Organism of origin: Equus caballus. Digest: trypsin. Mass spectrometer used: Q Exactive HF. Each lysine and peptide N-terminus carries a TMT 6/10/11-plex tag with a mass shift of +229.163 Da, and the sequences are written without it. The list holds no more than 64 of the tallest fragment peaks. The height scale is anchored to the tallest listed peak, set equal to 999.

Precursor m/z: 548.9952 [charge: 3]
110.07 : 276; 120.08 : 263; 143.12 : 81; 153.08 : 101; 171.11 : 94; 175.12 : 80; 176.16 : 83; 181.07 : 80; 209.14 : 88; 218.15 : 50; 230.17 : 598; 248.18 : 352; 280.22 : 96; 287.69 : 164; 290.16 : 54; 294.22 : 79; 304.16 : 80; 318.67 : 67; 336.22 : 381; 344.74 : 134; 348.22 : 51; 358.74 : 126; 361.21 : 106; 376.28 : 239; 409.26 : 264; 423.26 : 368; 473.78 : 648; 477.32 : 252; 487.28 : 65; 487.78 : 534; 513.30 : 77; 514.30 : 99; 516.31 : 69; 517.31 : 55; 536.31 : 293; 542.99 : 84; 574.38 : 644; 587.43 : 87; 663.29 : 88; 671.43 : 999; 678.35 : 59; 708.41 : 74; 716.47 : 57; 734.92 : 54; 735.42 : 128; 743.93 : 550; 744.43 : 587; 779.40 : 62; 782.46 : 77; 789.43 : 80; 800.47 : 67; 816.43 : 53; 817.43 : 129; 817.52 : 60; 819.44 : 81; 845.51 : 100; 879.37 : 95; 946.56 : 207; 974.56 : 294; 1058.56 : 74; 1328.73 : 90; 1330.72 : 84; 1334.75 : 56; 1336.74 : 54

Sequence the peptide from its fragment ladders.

A precursor at m/z 548.9952 with charge 3+ means a neutral mass of 1643.964 Da.

The y series is read from the C-terminus and starts from water plus a proton (19.018):
y1 376.28: +357.26 = K(+229.16)
y2 477.32: +101.04 = T
y3 574.38: +97.06 = P
y4 671.43: +97.05 = P
y5 800.47: +129.04 = E
y7 1058.56: +258.09 = perhaps E + E
From the last y ion to the whole peptide (MH+): 586.41 = K(+229.16) with the terminal +229.16

b ladder from the N-terminus, baseline proton = 1.007:
b1 587.43: +586.42 = K(+229.16) with the terminal +229.16
b2 716.47: +129.04 = E
b3 845.51: +129.04 = E
b4 974.56: +129.05 = E

The matched peptide reads KEEEPPTK and has a calculated mass of 1643.970 Da.

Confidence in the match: confident, 99%
Labelled peaks: y4 (671.43) | y3 (574.38) | cleaved tag (230.17) | b4^2 (487.78) | y4^2 (336.22) | b3^2 (423.26) | b4 (974.56) | b5^2 (536.31) | y2 (477.32) | y1 (376.28) | a4 (946.56) | y3^2 (287.69) | b2^2 (358.74) | b3 (845.51) | b1 (587.43) | precursor-H2O^3 (542.99) | b1^2 (294.22) | y5-H2O (782.46) | y7 (1058.56) | y5 (800.47) | a3 (817.52) | b2 (716.47)